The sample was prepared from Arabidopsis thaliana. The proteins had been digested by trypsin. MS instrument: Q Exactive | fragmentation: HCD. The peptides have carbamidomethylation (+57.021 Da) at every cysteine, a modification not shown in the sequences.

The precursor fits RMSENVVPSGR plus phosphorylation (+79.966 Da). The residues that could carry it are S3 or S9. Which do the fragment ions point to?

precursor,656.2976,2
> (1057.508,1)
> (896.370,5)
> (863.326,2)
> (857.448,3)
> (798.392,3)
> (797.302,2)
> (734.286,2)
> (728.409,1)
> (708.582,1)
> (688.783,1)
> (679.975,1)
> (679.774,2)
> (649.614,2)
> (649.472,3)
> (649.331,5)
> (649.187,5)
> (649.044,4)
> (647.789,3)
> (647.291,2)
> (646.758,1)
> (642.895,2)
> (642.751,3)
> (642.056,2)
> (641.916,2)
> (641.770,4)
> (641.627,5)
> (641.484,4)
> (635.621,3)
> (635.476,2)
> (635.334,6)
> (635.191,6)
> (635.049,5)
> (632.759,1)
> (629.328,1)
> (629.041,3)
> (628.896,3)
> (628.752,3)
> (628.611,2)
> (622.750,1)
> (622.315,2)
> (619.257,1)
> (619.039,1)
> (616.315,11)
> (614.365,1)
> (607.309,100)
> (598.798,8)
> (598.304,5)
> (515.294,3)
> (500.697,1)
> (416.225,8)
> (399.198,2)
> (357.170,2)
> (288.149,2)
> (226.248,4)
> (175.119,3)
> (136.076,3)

The location is S3: RMS(ph)ENVVPSGR. The site that agrees with y4 at 416.225, y8 at 857.448 and b7 at 896.370 is S3 and not S9.

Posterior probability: 99%
Annotation:
175.119,y1
416.225,y4
515.294,y5
614.365,y6
728.409,y7
857.448,y8
288.149,b2
797.302,b6
896.370,b7
399.198,y4-NH3
1057.508,y10-H3PO4
357.170,b3-H3PO4
798.392,b7-H3PO4
607.309,prec-H3PO4++
647.291,prec-H2O++
647.789,prec-NH3++